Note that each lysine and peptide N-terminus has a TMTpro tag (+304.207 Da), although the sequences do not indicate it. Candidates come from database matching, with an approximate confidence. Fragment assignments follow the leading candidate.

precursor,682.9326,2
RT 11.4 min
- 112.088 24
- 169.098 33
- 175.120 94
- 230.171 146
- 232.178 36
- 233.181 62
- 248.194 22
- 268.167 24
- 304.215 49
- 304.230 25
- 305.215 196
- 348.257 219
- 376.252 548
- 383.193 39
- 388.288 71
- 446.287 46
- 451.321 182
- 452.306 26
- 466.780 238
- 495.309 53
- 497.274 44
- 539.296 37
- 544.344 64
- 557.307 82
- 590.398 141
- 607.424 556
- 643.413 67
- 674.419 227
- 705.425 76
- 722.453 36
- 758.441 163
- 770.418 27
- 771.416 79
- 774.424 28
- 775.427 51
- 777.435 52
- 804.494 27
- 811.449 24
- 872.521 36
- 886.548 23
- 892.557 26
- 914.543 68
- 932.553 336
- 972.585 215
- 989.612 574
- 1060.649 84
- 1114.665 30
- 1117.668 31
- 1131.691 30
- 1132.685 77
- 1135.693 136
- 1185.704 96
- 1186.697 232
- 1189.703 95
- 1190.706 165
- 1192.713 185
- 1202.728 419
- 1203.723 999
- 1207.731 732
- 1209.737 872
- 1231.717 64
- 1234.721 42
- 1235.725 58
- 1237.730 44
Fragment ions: 451.321: y1 +K, 607.424: y2 +R, 722.453: y3 +D, 892.557: y5 +AV, 989.612: y6 +P, 495.309: y6^2+, 376.252: b1 +A, 544.344: b3 +PA, 643.413: b4 +V, 758.441: b5 +D, 914.543: b6 +R, 590.398: y2-NH3, 705.425: y3-NH3, 804.494: y4-NH3, 972.585: y6-NH3, 348.257: a1, 886.548: a6, 674.419: precursor-NH3^2+, 268.167: internal PAV, 383.193: internal PAVD, 539.296: internal PAVDR, 112.088: immonium R-NH3, 305.215: intact tag
Possible peptides:
- APAVDRK, probability 0.99
Chemical formula: C48[13C]14H107N13[15N]4O16
Calculated monoisotopic mass: 1363.8433 Da
Mass error: +5.4 ppm
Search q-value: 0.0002
Order not shown by the fragments: none

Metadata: Organism of origin: Mus musculus. The sample: run type: fraction series; material: liver; fraction: 40. The peptides result from digestion with trypsin. Precursors were fragmented using HCD; instrument: Orbitrap Exploris 480.